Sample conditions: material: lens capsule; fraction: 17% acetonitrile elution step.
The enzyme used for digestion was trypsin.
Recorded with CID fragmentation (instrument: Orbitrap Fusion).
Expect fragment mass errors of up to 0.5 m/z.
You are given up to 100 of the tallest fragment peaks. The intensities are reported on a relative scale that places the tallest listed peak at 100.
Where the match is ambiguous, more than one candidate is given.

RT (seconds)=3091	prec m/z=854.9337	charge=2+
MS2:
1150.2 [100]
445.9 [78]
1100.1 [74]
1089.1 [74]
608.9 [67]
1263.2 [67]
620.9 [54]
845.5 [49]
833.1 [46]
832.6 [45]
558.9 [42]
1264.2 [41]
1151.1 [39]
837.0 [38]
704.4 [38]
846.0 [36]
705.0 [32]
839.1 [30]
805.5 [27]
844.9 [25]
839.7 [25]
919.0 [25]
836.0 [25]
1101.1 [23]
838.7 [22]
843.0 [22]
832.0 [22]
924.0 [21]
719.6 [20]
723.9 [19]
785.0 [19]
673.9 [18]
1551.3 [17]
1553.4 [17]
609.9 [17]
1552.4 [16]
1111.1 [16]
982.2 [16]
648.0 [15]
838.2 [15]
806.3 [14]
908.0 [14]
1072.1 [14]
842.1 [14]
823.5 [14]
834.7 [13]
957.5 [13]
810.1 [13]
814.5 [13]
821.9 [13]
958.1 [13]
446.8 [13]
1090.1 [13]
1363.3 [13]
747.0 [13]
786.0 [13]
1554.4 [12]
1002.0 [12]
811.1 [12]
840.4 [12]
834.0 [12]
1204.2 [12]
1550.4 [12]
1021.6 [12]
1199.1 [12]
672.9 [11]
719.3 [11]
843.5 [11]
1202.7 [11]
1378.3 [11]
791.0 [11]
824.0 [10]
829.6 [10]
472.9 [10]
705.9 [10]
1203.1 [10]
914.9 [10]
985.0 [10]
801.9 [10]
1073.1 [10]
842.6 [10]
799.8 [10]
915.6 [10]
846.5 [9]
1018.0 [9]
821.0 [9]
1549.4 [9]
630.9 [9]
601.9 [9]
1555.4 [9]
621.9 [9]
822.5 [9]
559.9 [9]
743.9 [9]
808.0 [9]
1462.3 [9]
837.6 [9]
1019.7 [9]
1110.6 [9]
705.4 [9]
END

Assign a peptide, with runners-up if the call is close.
#1 [+229.1629]-TDIPEAEDVYATR (high)

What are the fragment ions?
608.9	y5
723.9	y6
924.0	y8
1150.2	y10
1263.2	y11
1378.3	y12
445.9	b2
558.9	b3
785.0	b5
985.0	b7
1100.1	b8
1199.1	b9
845.5	prec-18^2+
446.8	b2 M+1
559.9	b3 M+1
609.9	y5 M+1
1101.1	b8 M+1
1151.1	y10 M+1
1264.2	y11 M+1

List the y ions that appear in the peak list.
y5, y6, y8, y10, y11 and y12.

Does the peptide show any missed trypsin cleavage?
None.

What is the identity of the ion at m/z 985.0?
The peak at m/z 985.0 belongs to b7, i.e. the first 7 residues (TDIPEAE), charge 1+.